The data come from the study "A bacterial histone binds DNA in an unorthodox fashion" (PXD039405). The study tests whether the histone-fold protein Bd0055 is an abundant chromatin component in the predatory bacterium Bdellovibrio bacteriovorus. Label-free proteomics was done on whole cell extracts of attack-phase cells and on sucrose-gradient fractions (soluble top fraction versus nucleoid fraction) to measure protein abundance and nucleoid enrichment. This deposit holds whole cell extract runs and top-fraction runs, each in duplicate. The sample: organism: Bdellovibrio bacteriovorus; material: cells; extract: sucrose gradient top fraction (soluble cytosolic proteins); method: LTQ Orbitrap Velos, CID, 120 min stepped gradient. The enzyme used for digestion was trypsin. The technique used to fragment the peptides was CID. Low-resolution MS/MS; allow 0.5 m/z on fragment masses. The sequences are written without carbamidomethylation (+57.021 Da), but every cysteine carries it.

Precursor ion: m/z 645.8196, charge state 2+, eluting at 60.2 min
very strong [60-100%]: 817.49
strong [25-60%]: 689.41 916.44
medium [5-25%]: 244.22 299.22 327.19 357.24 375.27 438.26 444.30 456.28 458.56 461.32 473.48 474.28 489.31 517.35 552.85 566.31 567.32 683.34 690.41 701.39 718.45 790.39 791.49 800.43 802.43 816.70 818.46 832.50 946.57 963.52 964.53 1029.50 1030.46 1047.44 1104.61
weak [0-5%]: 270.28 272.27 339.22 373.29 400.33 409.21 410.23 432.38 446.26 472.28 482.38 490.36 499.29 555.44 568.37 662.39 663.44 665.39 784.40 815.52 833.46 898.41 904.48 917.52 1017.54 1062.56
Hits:
#1 GESTVQVTNMPK: 99%
Mods: none; Elemental formula: C53H91N15O20S; Error: -3.0 ppm; Share of listed intensity explained: 59%; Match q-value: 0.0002; Protein match: Peptidase C1A papain C-terminal domain-containing protein (B9G79_17825, A0A1Z3NCY1); Species: Bdellovibrio bacteriovorus; Neutral mass: 1289.625 Da
Peak assignments:
y2 244.22
y3 or b4 375.27
a5 446.26
b5-H2O 456.28
y4-NH3 472.28
b5 474.28
y4 489.31
y4 isotope 490.36
y10++ 552.85
b7-H2O 683.34
y6 689.41
y6 isotope 690.41
b7 701.39
b8-H2O 784.40
y7-NH3 800.43
b8 802.43
y7 817.49
y7 isotope 818.46
b9 or y8 916.44
y9 1017.54
b10-H2O 1029.50
b10-NH3 1030.46
b10 1047.44
y10 1104.61